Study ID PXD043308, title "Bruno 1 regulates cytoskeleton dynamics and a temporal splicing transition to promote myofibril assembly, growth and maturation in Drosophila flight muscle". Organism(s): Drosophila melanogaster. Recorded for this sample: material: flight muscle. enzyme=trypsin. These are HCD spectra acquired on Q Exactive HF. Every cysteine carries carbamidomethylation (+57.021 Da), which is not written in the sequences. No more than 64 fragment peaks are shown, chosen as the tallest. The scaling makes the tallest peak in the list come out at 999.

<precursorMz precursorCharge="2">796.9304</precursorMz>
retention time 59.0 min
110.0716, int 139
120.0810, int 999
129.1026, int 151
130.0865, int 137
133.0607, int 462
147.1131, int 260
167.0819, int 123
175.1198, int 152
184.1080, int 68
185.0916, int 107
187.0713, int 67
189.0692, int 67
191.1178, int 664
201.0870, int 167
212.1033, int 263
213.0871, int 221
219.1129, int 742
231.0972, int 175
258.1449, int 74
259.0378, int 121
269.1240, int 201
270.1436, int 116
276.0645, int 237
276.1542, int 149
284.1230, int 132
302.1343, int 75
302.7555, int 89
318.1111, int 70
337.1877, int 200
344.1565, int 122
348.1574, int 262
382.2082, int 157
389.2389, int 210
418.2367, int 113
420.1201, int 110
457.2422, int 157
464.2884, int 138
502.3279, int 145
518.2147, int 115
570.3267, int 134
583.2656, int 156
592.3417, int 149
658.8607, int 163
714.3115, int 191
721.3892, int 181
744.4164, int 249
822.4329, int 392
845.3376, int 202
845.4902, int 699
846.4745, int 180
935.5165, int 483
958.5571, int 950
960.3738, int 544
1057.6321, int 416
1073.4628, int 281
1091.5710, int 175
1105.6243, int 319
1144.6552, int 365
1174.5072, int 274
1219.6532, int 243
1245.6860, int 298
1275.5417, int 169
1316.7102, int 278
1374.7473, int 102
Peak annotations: y1+ = 147.11; y2+ = 276.15; y3+ = 389.24; y4+ = 502.33; y6+ = 744.42; y8+ = 958.56; y9+ = 1057.63; y10+ = 1144.66; y11+ = 1245.69; y12+ = 1374.75; b2+ = 219.11; b3+ = 348.16; y1-H2O+ = 129.10; y1-NH3+ = 130.09; y2-H2O+ = 258.14; b5-H2O+ = 518.21; a2+ = 191.12; internal AET-H2O = 284.12; internal AET = 302.13; internal TNQ = 344.16; internal ITNQ = 457.24; imm. F = 120.08
Suggested sequence: FAETSVITNQLLEK, probability 99%
Modified residues: none; Theoretical neutral mass: 1591.8457 Da; Bonds covered: 10 of 13; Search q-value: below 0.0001; Protein match: Bleomycin hydrolase (Dmel\CG1440, X2JEJ0); Order taken from the database: F1-A2, I7-T8, N9-Q10
Likely interfering peptide: MGETTIDMMYGGMR (2+, m/z 796.83): y1+ = 175.12; b2+ = 189.07; b3+ = 318.11; y5+ = 583.27; y6+ = 714.31; y8+ = 960.37; y9+ = 1073.46; y10+ = 1174.51